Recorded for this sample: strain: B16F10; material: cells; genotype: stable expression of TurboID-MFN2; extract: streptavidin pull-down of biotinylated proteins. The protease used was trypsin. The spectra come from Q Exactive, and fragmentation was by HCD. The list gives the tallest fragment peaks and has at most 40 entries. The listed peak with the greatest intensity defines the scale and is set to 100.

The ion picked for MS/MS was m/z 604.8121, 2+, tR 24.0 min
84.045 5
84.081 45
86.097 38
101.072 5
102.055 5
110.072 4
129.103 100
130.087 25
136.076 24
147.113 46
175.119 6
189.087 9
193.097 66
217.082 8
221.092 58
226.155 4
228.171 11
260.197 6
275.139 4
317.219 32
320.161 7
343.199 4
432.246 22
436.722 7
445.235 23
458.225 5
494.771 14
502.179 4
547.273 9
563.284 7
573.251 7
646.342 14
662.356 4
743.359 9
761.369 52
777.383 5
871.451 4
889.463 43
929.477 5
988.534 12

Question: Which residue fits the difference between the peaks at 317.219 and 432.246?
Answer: The spacing comes out at 115.027. That corresponds to aspartate (D), residue mass 115.027.

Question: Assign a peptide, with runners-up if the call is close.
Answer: GYVKDVDDGLK (high)

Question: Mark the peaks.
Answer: 129.103 [y1-H2O], 193.097 [a2], 221.092 [b2], 761.369 [y7], 147.113 [y1], 84.081 [immonium K-NH3], 889.463 [y8], 86.097 [immonium L/I], 317.219 [y3], 130.087 [y1-NH3], 136.076 [immonium Y], 445.235 [y8^2], 432.246 [y4], 646.342 [y6], 494.771 [y9^2], 988.534 [y9], 228.171 [int. VK], 743.359 [y7-H2O], 547.273 [y5], 436.722 [y8-NH3^2], 320.161 [b3], 563.284 [b5], 260.197 [y2], 777.383 [b7], 458.225 [int. KDVD], 343.199 [int. VKD], 662.356 [b6], 871.451 [y8-H2O]

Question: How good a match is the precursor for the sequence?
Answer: theoretical_mz=604.8115; error=+1.0 ppm.

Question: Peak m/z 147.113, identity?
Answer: m/z 147.113: y1, the last residue (K), charge 1+.

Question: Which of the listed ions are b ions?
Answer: b2, b3, b5, b6 and b7.